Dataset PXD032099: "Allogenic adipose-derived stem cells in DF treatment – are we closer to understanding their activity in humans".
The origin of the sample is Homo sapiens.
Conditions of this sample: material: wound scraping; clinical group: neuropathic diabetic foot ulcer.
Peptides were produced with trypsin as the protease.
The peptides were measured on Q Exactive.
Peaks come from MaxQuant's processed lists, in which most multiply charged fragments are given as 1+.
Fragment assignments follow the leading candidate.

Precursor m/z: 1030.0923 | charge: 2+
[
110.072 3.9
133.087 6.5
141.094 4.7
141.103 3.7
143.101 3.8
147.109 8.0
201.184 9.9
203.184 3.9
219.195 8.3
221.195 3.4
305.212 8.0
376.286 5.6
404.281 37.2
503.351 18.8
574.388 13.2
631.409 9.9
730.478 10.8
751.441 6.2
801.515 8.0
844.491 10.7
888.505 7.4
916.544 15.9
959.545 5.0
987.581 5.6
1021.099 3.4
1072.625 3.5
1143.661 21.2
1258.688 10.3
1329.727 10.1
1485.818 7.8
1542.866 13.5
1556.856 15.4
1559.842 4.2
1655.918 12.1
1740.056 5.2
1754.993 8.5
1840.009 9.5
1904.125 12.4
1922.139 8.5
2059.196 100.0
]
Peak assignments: precursor = 2059.196, b1 = 404.281, y7 = 1143.661, b2 = 503.351, b7 = 916.544, y12 = 1556.856, b3 = 574.388, b13 = 1904.125, y13 = 1655.918, b5 = 730.478, y8 = 1258.688, y9 = 1329.727, b4 = 631.409, cleaved tag = 305.212, b6 = 801.515, y11 = 1485.818, y4 = 888.505, y3 = 751.441, b8 = 987.581, a1 = 376.286, y5 = 959.545, immonium H = 110.072, y6 = 1072.625, precursor-H2O++ = 1021.099
Proposed sequence: (+304.21)-VVAGVAN(+0.98)ALAHK(+304.21)YH
Est. probability: 0.99
Molecular formula: C80[13C]14H151N25[15N]2O24; Calculated mass: 2058.1836 Da; Matched intensity: 76%; Backbone bonds with an ion: 12 of 13; Neutral mass: 2058.170 Da; Order not shown by the fragments: K12-Y13